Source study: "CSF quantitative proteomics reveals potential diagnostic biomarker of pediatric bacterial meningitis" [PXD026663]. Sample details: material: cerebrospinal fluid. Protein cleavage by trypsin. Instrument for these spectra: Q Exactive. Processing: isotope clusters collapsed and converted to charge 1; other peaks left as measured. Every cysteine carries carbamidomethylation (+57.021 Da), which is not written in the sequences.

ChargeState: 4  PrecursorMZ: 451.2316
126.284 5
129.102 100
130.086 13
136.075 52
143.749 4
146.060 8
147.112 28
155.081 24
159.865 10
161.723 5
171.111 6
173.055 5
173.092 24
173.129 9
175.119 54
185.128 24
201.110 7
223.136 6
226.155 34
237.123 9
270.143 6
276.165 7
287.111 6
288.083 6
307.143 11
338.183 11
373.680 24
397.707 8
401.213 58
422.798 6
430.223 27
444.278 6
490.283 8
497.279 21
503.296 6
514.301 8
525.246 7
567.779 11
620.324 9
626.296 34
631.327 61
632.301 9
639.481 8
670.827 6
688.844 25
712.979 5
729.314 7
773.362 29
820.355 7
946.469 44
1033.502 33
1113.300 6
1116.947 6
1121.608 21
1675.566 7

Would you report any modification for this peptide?
Nope.

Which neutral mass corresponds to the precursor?
Computed: 1800.897 Da. Method: (m/z − 1.00728) × 4.

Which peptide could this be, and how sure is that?
EAPKIETSSLDGENRR (0.99)

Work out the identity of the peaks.
173.09 a2
175.12 y1
223.14 y3++
270.14 a3
373.68 y6++
401.21 y14++++
430.22 y7++
567.78 y10++
631.33 y5
632.30 y11++
688.84 y12++
946.47 y8
1033.50 y9